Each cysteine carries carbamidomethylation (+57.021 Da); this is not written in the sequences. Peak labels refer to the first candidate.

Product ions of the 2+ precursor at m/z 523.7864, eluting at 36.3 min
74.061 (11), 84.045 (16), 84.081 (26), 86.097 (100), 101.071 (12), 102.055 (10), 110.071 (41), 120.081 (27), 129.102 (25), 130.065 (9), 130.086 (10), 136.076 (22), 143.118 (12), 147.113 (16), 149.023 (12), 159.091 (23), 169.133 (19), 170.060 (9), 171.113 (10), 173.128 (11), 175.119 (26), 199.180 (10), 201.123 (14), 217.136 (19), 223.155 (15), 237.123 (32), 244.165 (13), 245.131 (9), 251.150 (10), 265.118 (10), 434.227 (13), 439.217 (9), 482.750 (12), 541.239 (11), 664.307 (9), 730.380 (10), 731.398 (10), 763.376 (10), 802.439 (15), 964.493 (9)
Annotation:
175.119	y1 +R
731.398	y6
802.439	y7 +A
245.131	b2 +LM
217.136	a2
84.045	immonium Q-NH3
86.097	immonium L/I
101.071	immonium Q
Best match: LMASIIQDR
P(correct): 0.90
PTMs: none | Molecular formula: C44H79N13O14S | Calculated monoisotopic mass: 1045.5590 Da | Error: -0.7 ppm | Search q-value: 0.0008 | Precursor neutral mass: 1045.558 Da | Order taken from the database: L1-M2, S4-D8

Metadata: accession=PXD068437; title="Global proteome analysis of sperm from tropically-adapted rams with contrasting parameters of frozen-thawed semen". This sample is of Ovis aries origin. Conditions of this sample: strain: hair sheep. Digest: trypsin. Spectra were acquired on Q Exactive Plus.